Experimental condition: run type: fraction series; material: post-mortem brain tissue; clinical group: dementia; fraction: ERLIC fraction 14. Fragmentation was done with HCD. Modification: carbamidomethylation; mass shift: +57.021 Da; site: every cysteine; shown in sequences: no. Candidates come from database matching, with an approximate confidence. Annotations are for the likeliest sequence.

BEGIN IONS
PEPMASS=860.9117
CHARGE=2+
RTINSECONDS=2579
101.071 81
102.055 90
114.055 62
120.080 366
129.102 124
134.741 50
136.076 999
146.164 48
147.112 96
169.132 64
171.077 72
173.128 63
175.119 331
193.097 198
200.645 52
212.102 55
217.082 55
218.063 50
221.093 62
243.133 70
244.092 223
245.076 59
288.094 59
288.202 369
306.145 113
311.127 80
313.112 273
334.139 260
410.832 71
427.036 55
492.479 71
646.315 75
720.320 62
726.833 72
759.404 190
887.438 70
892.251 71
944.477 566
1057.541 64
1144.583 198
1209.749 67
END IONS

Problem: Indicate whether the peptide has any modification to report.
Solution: Yes, it has acetylation on the N-terminus.

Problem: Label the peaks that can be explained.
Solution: 175.12: y1+ +R | 288.20: y2+ +L | 646.32: y5+ +END | 759.40: y6+ +L | 944.48: y8+ +GQ | 1144.58: y10+ +SI | 114.06: b1+ +[+42.0106]-A | 171.08: b2+ +G | 334.14: b3+ +Y | 306.15: a3+ | 193.10: int GY-CO | 221.09: int GY | 243.13: int LE | 244.09: int QD | 101.07: immonium Q | 102.06: immonium E | 136.08: immonium Y

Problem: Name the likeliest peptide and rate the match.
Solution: [+42.0106]-AGYQDSIGQLENDLR, 99%

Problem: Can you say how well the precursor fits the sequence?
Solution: With a calculated m/z of 860.9105, the error comes to +1.4 ppm.